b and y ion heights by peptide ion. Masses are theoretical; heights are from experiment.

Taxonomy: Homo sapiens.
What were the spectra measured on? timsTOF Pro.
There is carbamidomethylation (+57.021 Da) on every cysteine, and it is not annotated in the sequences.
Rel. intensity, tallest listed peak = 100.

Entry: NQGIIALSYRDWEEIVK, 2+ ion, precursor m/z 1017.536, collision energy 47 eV
243.109 61 b2
246.181 44 y2
300.130 100 b3
359.265 34 y3
413.214 60 b4
488.308 78 y4
526.298 51 b5
597.336 47 b6
617.350 69 y5
710.420 47 b7
797.452 51 b8
803.430 38 y6
960.515 80 b9
1324.653 22 y10
1546.765 13 b13

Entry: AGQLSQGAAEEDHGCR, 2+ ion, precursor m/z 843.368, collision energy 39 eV
257.124 39 b3
335.150 11 y2
370.208 63 b4
392.171 95 y3
457.241 30 b5
529.230 64 y4
585.299 100 b6
642.321 31 b7
644.257 64 y5
713.358 37 b8
773.299 45 y6
784.395 23 b9
902.342 39 y7
913.437 30 b10
973.379 45 y8
1044.416 10 y9
1101.438 53 y10
1157.507 21 b12
1229.496 65 y11
1316.528 10 y12

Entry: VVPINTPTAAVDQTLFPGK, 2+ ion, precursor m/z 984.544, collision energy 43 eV
296.197 69 b3
301.187 100 y3
409.281 23 b4
448.255 71 y4
523.324 24 b5
561.340 42 y5
624.372 71 b6
662.387 31 y6
721.424 29 b7
790.446 40 y7
822.472 18 b8
893.509 8 b9
905.473 57 y8
1004.541 18 y9
1075.578 40 y10
1146.615 13 y11
1178.642 40 b12
1344.716 21 y13
1407.748 18 b14
1445.763 27 y14
1559.806 21 y15

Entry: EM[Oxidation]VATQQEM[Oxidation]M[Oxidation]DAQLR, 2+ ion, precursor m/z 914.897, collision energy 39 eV
277.085 64 b2
288.203 59 y2
376.154 73 b3
416.262 61 y3
447.191 72 b4
487.299 100 y4
548.238 42 b5
602.326 77 y5
676.297 67 b6
749.361 19 y6
804.356 16 b7
896.396 98 y7
933.398 77 b8
1025.439 59 y8
1080.434 95 b9
1153.498 36 y9
1227.469 42 b10
1281.556 81 y10

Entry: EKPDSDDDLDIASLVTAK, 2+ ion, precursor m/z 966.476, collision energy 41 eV
319.198 90 y3
618.382 25 y6
672.284 100 b6
689.419 71 y7
802.503 20 y8
917.530 96 y9
1130.448 78 b10
1243.532 57 b11
1674.807 47 y16

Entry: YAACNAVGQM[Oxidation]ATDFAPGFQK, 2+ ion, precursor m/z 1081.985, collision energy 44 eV
275.171 9 y2
306.145 23 b3
422.240 23 y3
466.175 17 b4
479.261 10 y4
576.314 100 y5
580.218 22 b5
647.351 27 y6
651.255 20 b6
750.324 20 b7
794.420 12 y7
807.345 33 b8
909.446 19 y8
935.404 15 b9
1010.494 5 y9
1081.531 22 y10
1082.439 34 b10
1153.476 16 b11
1228.567 19 y11
1254.524 9 b12
1356.625 21 y12
1369.551 4 b13
1413.647 21 y13
1512.715 7 y14
1516.620 9 b14
1583.752 23 y15
1587.657 29 b15
1697.795 5 y16

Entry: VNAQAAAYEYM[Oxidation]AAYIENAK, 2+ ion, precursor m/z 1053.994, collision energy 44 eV
285.156 36 b3
332.193 32 y3
413.214 31 b4
461.235 100 y4
484.251 60 b5
555.289 60 b6
574.320 51 y5
626.326 37 b7
737.383 66 y6
789.389 25 b8
808.420 4 y7
879.457 44 y8
918.432 24 b9
1026.492 24 y9
1081.495 12 b10
1189.556 22 y10
1228.530 10 b11
1299.567 5 b12
1318.598 23 y11
1370.604 22 b13
1481.662 14 y12
1533.668 12 b14
1623.736 24 y14
1694.773 16 y15

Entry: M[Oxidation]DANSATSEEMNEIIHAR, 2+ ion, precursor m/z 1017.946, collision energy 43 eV
246.156 100 y2
263.070 46 b2
334.107 39 b3
383.215 42 y3
496.299 37 y4
535.182 8 b5
609.383 8 y5
707.266 8 b7
738.426 17 y6
852.469 58 y7
1241.594 8 y10
1328.626 65 y11

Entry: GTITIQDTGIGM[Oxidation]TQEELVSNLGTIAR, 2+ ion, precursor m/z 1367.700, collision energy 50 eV
246.156 33 y2
359.240 26 y3
373.208 35 b4
460.288 43 y4
486.292 36 b5
517.309 100 y5
614.351 30 b6
630.393 40 y6
729.378 33 b7
744.436 7 y7
830.425 7 b8
831.468 74 y8
887.447 32 b9
930.537 21 y9
1000.531 61 b10
1043.621 49 y10
1057.552 33 b11
1172.663 29 y11
1204.588 13 b12
1301.706 14 y12
1305.635 42 b13

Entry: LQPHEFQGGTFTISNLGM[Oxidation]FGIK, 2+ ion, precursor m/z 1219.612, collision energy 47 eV
242.150 61 b2
317.218 65 y3
605.304 100 b5
668.344 44 y6
752.373 36 b6
880.431 38 b7
895.471 56 y8
937.453 10 b8
982.503 59 y9
1095.587 50 y10
1343.703 10 y12
1456.722 9 b13

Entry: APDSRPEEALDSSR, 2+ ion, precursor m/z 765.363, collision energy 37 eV
349.183 79 y3
527.257 72 b5
624.310 100 b6
753.353 29 b7
882.395 96 b8

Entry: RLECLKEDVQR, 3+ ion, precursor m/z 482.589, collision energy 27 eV
259.140 18 y4^2
270.192 9 b2
303.178 18 y2
387.709 28 y6^2
399.235 27 b3
402.246 35 y3
444.251 21 y7^2
465.247 51 b7^2
517.273 82 y4
522.761 25 b8^2
524.266 22 y8^2
559.266 62 b4
572.295 17 b9^2
645.330 29 y10^2
646.315 100 y5
672.350 65 b5
774.410 45 y6
800.445 12 b6
887.495 8 y7
1176.568 21 y9

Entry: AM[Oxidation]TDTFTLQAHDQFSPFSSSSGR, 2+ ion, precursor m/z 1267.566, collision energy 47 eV
319.172 43 y3
824.390 100 y8
1301.576 42 y12
1348.584 88 b12
1509.672 32 y14

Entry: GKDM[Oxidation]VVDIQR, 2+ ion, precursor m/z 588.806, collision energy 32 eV
301.151 26 b3
303.178 28 y2
416.262 29 y3
448.186 26 b4
531.289 54 y4
547.254 11 b5
630.357 100 y5
646.323 23 b6
729.425 86 y6
761.350 37 b7
874.434 17 b8
876.461 18 y7
991.488 18 y8